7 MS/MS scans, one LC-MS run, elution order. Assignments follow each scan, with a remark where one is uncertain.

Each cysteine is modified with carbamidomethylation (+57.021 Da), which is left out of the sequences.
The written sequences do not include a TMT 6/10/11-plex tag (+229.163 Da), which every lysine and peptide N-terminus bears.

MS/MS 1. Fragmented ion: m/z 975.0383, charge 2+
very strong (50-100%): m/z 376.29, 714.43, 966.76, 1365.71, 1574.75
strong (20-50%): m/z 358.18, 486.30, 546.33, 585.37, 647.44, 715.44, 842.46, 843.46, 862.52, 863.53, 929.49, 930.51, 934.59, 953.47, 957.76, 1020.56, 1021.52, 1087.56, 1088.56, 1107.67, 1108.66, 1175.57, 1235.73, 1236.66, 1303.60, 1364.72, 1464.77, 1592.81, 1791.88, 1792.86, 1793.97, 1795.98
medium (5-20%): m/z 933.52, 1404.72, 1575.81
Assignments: 358.18 -> b1+; 376.29 -> y1+; 486.30 -> b2+; 546.33 -> y3+; 585.37 -> b3+; 647.44 -> y4+; 714.43 -> b4+; 715.44 -> b4+ isotope; 842.46 -> b5+; 843.46 -> b5+ isotope; 862.52 -> y6+; 929.49 -> b6+; 933.52 -> y7+; 1020.56 -> y8+; 1087.56 -> b8+; 1107.67 -> y9+; 1235.73 -> y10+; 1364.72 -> y11+
Best match: QQVEQSSASQTGIK
Confidence: 99%
Mods: only the fixed ones | Organism: Homo sapiens

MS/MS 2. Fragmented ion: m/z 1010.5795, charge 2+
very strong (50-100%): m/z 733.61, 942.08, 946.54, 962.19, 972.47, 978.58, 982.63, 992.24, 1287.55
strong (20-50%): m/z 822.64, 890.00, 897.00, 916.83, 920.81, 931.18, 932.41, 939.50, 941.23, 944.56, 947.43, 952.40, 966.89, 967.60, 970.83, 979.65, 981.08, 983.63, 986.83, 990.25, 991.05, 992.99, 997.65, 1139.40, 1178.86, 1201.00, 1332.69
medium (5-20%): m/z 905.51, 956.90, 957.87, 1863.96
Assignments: 733.61 -> y2+; 944.56 -> y4-H2O+; 1178.86 -> y6+; 1287.55 -> b9+
Best match: LQEELSENDKK
Confidence: 90%
Mods: only the fixed ones | Organism: Homo sapiens

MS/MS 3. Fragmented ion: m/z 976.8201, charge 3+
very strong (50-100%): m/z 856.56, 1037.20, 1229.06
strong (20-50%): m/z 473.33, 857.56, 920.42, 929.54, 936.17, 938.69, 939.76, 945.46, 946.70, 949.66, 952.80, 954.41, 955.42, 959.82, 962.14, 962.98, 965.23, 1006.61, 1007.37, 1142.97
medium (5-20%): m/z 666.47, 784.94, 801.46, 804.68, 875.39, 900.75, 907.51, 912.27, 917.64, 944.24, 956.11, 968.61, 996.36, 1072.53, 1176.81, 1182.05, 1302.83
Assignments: 473.33 -> y2+; 666.47 -> b10++; 856.56 -> y6+; 857.56 -> y6+ isotope; 907.51 -> b6+; 962.14 -> y16++; 1006.61 -> b7+; 1037.20 -> b17++; 1072.53 -> y8+; 1142.97 -> b19++; 1182.05 -> y20++; 1229.06 -> b21++
Best match: HISPDQVPVEYGGTM[Oxidation]TDPDGNPK
Confidence: 90%
Mods: oxidation on M15 | Organism: Homo sapiens

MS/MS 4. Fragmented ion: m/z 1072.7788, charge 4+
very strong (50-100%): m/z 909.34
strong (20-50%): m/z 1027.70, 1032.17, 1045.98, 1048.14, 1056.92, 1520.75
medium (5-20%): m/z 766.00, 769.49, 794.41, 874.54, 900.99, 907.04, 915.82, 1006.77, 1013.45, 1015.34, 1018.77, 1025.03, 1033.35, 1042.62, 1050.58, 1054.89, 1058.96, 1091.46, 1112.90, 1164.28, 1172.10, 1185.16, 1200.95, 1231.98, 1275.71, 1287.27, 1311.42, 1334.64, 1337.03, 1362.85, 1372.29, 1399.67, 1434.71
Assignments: 766.00 -> y10++; 794.41 -> y11++; 874.54 -> y4-NH3+; 900.99 -> b14++; 1015.34 -> y23+++; 1027.70 -> y6-H2O+; 1045.98 -> y6+; 1399.67 -> y21++
Best match: LFPNSLDQTDMHGDSEYNIM[Oxidation]FGPDICGPGTKK
Confidence: 70%
Lower-ranked matches: LFPNSLDQTDM[Oxidation]HGDSEYNIMFGPDICGPGTKK - 20%
Organism: Homo sapiens

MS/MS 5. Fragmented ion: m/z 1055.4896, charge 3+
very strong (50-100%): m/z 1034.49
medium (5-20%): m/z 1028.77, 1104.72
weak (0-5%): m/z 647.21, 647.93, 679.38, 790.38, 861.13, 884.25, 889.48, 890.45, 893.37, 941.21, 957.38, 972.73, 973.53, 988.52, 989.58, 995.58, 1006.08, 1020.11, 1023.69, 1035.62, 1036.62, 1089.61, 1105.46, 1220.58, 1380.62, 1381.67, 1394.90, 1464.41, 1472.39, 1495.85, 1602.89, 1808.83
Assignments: 679.38 -> b9++; 893.37 -> b13++; 1104.72 -> y18++
Best match: M[Oxidation]GFCTDREDINSLCMTVVQNLMER
Confidence: 90%
Mods: oxidation on M1 | Organism: Homo sapiens

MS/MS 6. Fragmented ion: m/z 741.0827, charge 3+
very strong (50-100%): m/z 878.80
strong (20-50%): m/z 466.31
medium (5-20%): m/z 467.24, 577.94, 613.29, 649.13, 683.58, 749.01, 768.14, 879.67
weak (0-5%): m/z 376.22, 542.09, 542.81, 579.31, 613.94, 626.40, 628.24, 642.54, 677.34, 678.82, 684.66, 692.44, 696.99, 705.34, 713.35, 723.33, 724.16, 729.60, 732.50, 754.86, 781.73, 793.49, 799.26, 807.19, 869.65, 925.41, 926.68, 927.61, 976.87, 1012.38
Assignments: 466.31 -> y4+; 467.24 -> y4+ isotope; 577.94 -> b11++; 579.31 -> y5+; 692.44 -> b14++; 749.01 -> b15-H2O++; 878.80 -> b17++; 925.41 -> y8+
Best match: SVLQAAAAAAAAASMQLPPPR
Confidence: 90%
Mods: only the fixed ones | Organism: Homo sapiens

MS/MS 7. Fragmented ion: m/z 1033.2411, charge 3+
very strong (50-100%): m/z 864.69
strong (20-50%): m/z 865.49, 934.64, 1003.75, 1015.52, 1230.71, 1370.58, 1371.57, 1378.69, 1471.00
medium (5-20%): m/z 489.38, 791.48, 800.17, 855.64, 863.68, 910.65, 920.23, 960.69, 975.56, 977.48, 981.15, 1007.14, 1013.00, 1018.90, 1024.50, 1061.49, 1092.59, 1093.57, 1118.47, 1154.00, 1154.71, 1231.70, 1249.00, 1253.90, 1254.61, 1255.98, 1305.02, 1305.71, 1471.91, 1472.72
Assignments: 489.38 -> y2+; 791.48 -> b5+; 800.17 -> y12++; 855.64 -> y13-H2O++; 864.69 -> y13++; 934.64 -> b14++; 977.48 -> b7+; 1003.75 -> y15++; 1061.49 -> y16++; 1092.59 -> b8+; 1093.57 -> b8+ isotope; 1154.00 -> y18++; 1230.71 -> y9+; 1231.70 -> y9+ isotope; 1249.00 -> b20++; 1254.61 -> y20++; 1305.02 -> y21++ or b21++; 1370.58 -> b10+; 1371.57 -> b10+ isotope; 1378.69 -> y22++
Best match: IFTSIGEDYDERVLPSITTEILK
Confidence: 99%
Mods: only the fixed ones | Organism: Homo sapiens

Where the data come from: The sample was sourced from Homo sapiens. Sample details: fraction: 17. Protease used: trypsin. Mass spectrometer: Orbitrap Fusion Lumos. Fragmentation method: CID. MS2 resolution: low (0.5 m/z tolerance).